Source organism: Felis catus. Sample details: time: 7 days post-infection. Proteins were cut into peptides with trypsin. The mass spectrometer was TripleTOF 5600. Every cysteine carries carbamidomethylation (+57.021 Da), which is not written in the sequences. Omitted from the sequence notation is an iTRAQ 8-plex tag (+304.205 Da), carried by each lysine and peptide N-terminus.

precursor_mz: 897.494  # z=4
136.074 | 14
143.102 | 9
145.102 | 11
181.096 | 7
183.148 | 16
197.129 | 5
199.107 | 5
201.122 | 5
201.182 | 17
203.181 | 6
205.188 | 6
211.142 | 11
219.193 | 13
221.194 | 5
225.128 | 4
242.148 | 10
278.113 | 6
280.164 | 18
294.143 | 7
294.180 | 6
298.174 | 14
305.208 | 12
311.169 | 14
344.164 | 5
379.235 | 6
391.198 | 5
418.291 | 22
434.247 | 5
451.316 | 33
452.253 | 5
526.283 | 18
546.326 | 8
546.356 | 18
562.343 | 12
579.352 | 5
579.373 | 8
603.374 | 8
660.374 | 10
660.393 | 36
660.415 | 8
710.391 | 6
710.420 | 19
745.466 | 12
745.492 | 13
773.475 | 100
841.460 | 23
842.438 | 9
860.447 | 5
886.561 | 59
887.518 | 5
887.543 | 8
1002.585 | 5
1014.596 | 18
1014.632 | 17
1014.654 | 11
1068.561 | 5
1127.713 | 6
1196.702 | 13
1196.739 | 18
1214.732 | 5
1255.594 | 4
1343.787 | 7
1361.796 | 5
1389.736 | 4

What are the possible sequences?
LQGGLIQLSFPLSVEPTLGTYNIMMQK
Posterior probability: 99%
Runners-up: n/a

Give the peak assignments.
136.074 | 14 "immonium Y"
143.102 | 9 "?"
145.102 | 11 "?"
181.096 | 7 "internal PT-H2O"
183.148 | 16 "internal PL-CO"
197.129 | 5 "?"
199.107 | 5 "internal PT"
201.122 | 5 "internal LS"
201.182 | 17 "?"
203.181 | 6 "?"
205.188 | 6 "?"
211.142 | 11 "internal PL"
219.193 | 13 "?"
221.194 | 5 "?"
225.128 | 4 "?"
242.148 | 10 "internal IQ"
278.113 | 6 "internal YN"
280.164 | 18 "internal PLS-H2O"
294.143 | 7 "?"
294.180 | 6 "?"
298.174 | 14 "internal PLS"
305.208 | 12 "?"
311.169 | 14 "?"
344.164 | 5 "?"
379.235 | 6 "?"
391.198 | 5 "internal YNI"
418.291 | 22 "b1+"
434.247 | 5 "?"
451.316 | 33 "y1+"
452.253 | 5 "?"
526.283 | 18 "y6-NH3++"
546.326 | 8 "?"
546.356 | 18 "b2+"
562.343 | 12 "y2-NH3+"
579.352 | 5 "?"
579.373 | 8 "y2+"
603.374 | 8 "b3+"
660.374 | 10 "?"
660.393 | 36 "b4+"
660.415 | 8 "?"
710.391 | 6 "?"
710.420 | 19 "y3+"
745.466 | 12 "?"
745.492 | 13 "?"
773.475 | 100 "b5+"
841.460 | 23 "y4+"
842.438 | 9 "y12-NH3++"
860.447 | 5 "?"
886.561 | 59 "b6+"
887.518 | 5 "?"
887.543 | 8 "?"
1002.585 | 5 "?"
1014.596 | 18 "?"
1014.632 | 17 "b7+"
1014.654 | 11 "?"
1068.561 | 5 "y6+"
1127.713 | 6 "b8+"
1196.702 | 13 "?"
1196.739 | 18 "b9-H2O+"
1214.732 | 5 "b9+"
1255.594 | 4 "?"
1343.787 | 7 "b10-H2O+"
1361.796 | 5 "b10+"
1389.736 | 4 "y9+"

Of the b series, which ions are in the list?
b1, b2, b3, b4, b5, b6, b7, b8, b9 and b10.